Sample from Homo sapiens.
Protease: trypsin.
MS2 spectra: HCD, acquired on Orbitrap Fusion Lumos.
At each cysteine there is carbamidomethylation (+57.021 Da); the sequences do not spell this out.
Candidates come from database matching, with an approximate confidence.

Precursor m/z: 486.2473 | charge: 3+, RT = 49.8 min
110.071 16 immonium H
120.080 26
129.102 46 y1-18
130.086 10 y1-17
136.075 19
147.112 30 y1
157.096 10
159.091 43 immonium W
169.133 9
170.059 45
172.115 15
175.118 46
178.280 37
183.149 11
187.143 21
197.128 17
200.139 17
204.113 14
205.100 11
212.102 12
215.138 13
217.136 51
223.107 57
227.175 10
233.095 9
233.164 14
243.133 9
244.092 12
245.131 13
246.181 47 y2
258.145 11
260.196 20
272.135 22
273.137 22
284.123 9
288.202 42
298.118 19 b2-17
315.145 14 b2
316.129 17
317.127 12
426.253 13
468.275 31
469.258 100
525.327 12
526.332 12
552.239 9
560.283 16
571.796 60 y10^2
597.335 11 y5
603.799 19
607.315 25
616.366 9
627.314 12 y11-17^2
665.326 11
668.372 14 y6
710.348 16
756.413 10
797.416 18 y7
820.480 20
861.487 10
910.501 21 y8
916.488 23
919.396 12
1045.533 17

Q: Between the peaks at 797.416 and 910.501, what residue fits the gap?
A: A difference of 113.085 is observed; it matches leucine or isoleucine (L/I), residue mass 113.084.

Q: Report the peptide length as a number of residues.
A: 12 residues.

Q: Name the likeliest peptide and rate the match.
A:
- WQTMIEAHVDVK, probability 99%